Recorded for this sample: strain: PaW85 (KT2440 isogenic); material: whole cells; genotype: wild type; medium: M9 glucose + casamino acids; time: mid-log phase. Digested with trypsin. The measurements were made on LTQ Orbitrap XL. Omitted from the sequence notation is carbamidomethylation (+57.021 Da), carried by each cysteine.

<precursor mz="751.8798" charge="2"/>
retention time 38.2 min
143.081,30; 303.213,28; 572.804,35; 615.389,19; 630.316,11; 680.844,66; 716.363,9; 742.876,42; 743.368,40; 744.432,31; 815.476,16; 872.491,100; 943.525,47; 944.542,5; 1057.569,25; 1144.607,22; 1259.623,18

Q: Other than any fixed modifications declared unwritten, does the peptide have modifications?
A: The answer is no.

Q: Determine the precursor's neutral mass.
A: 1501.745 Da [(m/z − 1.00728) × 2].

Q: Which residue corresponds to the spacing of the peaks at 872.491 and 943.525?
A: The gap equals 71.034 and corresponds to alanine (A), which has a residue mass of 71.037.

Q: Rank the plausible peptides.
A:
* AATDSNAGAEQAIRK (prob. 99%)

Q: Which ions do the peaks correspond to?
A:
- y8, 872.491
- y13^2, 680.844
- y9, 943.525
- prec-18^2, 742.876
- prec-17^2, 743.368
- y11^2, 572.804
- y6, 744.432
- b2, 143.081
- y2, 303.213
- y10, 1057.569
- y11, 1144.607
- y5, 615.389
- y12, 1259.623
- y7, 815.476
- y12^2, 630.316
- y14^2, 716.363

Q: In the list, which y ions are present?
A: y2, y5, y6, y7, y8, y9, y10, y11, y12, y13 and y14.

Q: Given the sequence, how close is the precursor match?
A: From the calculated m/z, 751.8815, an error of -2.3 ppm follows.

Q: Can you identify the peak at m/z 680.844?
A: Assignment for m/z 680.844: y13^2, i.e. the last 13 residues (TDSNAGAEQAIRK), charge 2+.

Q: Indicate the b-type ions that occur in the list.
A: b2.